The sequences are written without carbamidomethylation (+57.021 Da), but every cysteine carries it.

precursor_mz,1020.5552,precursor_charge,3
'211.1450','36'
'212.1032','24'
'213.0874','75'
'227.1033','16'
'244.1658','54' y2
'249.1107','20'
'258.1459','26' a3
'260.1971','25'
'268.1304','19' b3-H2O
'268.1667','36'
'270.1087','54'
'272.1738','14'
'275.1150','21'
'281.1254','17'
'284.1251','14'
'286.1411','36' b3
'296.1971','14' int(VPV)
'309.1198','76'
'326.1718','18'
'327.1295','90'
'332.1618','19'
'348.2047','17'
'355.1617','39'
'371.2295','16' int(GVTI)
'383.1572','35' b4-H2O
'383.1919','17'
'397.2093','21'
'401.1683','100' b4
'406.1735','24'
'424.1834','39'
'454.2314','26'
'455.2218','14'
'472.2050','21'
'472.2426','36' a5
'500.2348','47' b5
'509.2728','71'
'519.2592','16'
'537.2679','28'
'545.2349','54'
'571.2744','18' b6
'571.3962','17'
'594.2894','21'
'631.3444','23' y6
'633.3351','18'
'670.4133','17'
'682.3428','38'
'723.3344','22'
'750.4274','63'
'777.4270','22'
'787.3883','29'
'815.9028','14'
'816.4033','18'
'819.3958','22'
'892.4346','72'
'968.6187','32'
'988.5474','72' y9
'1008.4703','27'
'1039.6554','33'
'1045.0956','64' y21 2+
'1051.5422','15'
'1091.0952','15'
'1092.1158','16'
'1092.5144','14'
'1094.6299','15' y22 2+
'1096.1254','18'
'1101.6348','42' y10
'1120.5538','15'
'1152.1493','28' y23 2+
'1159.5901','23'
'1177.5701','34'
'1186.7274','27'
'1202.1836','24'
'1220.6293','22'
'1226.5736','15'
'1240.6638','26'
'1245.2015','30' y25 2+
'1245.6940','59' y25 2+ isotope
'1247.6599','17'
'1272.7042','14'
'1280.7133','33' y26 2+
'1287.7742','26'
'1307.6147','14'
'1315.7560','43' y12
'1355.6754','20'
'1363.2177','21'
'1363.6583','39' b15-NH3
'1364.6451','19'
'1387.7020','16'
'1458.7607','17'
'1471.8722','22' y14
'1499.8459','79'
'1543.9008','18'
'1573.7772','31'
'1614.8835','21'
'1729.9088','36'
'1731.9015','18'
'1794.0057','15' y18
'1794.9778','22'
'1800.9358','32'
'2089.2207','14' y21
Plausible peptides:
- N[Deamidated]GLDVASVDVPVVGGHAGVTILPLFSQATPK (85%)
Modified residues: deamidation on N1
Molecular formula: C138H223N35O43
Theoretical neutral mass: 3058.6339 Da
Precursor error: +3.2 ppm
Cleavages seen: 14 of 30
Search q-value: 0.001
Order not fixed by the main ion series: N1-L3, S7-V8, P11-V13, G14-A17, G18-V19, T20-I21, P23-F25, S26-T29, P30-K31

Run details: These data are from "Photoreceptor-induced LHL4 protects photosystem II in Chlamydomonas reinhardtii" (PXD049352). The sample comes from Chlamydomonas reinhardtii. The digestion used trypsin. Analysis was carried out on Orbitrap Exploris 480.